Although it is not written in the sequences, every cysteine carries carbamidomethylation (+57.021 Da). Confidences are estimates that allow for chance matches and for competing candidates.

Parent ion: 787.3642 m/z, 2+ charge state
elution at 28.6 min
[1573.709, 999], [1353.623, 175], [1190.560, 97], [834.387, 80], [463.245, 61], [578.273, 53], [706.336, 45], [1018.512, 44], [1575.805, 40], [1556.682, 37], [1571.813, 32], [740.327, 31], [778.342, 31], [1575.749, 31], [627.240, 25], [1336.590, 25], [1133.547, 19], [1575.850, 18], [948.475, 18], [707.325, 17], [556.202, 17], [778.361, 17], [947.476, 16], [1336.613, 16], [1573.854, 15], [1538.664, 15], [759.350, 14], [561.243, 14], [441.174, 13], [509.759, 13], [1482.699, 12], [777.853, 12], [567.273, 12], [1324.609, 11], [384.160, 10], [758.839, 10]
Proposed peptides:
1. GYYKDTGERNDGAK - 0.60
2. anything else - 0.40
Annotation:
- b3, 384.160
- precursor-H2O++, 778.361
- y11, 1190.560
- y12-NH3, 1336.613
- y12, 1353.623

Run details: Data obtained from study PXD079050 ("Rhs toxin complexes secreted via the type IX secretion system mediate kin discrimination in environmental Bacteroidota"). The sample material stems from Chryseobacterium nematophagum. Experimental condition: material: culture supernatant (secreted proteins); time: overnight culture; extract: TCA precipitation. Digestion of the proteins employed trypsin. These spectra were measured on timsTOF HT.